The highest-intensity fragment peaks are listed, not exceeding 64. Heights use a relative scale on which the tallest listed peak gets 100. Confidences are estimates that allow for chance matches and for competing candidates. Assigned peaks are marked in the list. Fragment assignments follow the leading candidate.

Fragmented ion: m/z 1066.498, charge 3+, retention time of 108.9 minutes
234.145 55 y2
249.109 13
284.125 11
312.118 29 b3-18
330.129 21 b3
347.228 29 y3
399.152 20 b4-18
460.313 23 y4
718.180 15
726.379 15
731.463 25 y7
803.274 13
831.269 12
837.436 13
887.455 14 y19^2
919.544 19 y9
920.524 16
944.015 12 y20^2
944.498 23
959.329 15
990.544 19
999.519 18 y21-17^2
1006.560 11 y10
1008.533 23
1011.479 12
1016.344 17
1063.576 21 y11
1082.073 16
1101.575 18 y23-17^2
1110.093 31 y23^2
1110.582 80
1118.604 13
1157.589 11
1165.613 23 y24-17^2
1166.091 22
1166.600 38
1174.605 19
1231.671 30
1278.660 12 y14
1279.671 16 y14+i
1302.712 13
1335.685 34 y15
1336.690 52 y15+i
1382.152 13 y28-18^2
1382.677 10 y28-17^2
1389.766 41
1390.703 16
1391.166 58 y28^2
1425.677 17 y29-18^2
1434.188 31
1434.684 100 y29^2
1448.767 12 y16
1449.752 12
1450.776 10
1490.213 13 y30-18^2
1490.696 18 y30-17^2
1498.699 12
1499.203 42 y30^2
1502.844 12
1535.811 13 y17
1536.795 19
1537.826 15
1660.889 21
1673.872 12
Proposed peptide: EAESCDCLQGFQLTHSLGGGTGSGMGTLLISK - near certain
Modifications: none
Elemental formula: C133H217N37O48S3
Backbone bonds with an ion: 17 of 31
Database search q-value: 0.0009
Neutral mass: 3196.472 Da
Order not shown by the fragments: E1-A2, C5-Q9, G10-Q12, T14-H15, G19-T21, G24-M25, G26-L28, S31-K32

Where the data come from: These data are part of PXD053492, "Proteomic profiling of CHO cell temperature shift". The sample under study is from Cricetulus griseus. Recorded for this sample: strain: CHO-K1 (monoclonal antibody producing); material: cells; medium: SFM-II; treatment: 37 °C (no shift). Cleavage enzyme: trypsin. Data were collected with HCD fragmentation on Orbitrap Eclipse.